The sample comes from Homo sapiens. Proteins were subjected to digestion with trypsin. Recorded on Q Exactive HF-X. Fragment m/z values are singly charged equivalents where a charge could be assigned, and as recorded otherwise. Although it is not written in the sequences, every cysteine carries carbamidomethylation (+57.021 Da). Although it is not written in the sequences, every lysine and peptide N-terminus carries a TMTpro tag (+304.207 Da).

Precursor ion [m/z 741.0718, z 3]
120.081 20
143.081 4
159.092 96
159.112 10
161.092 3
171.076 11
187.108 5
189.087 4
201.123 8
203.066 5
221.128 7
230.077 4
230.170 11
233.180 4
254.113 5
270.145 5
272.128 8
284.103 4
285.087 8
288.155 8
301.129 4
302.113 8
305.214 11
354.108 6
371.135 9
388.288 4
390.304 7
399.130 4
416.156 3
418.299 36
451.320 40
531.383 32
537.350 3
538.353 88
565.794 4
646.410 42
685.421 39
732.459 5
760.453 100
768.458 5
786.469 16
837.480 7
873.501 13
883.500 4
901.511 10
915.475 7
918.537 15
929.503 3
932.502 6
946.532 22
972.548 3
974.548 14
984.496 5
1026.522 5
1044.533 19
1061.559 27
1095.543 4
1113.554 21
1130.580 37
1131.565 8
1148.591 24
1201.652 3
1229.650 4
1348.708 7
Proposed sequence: LLDNWDSVTSTFSK, probability 0.99
Mods: only the fixed ones
Molecular formula: C88[13C]14H159N19[15N]4O31
Monoisotopic mass: 2220.1923 Da
Bond coverage: 13 of 13
From protein: Apolipoprotein A-I (APOA1, P02647)
Residues: 70-83
Organism: Homo sapiens
Measured neutral mass: 2220.194 Da
Residues the ladder does not order: none
Fragment matches:
120.081 20 imm F
143.081 4 unknown
159.092 96 imm W
159.112 10 SV-28 internal
161.092 3 TS-28 internal
171.076 11 TS-18 internal
187.108 5 SV internal
189.087 4 TS internal
201.123 8 VT internal
203.066 5 DS internal
221.128 7 unknown
230.077 4 DN internal
230.170 11 unknown
233.180 4 unknown
254.113 5 unknown
270.145 5 SVT-18 internal
272.128 8 unknown
284.103 4 unknown
285.087 8 unknown
288.155 8 SVT internal
301.129 4 NW internal
302.113 8 WD internal
305.214 11 whole tag
354.108 6 unknown
371.135 9 unknown
388.288 4 unknown
390.304 7 a1
399.130 4 unknown
416.156 3 DNW internal
418.299 36 b1
451.320 40 y1
531.383 32 b2
537.350 3 unknown
538.353 88 y2
565.794 4 unknown
646.410 42 b3
685.421 39 y3
732.459 5 a4
760.453 100 b4
768.458 5 y4-18
786.469 16 y4
837.480 7 unknown
873.501 13 y5
883.500 4 unknown
901.511 10 unknown
915.475 7 unknown
918.537 15 a5
929.503 3 b5-17
932.502 6 unknown
946.532 22 b5
972.548 3 unknown
974.548 14 y6
984.496 5 unknown
1026.522 5 unknown
1044.533 19 b6-17
1061.559 27 b6
1095.543 4 unknown
1113.554 21 unknown
1130.580 37 b7-18
1131.565 8 b7-17
1148.591 24 b7
1201.652 3 unknown
1229.650 4 b8-18
1348.708 7 b9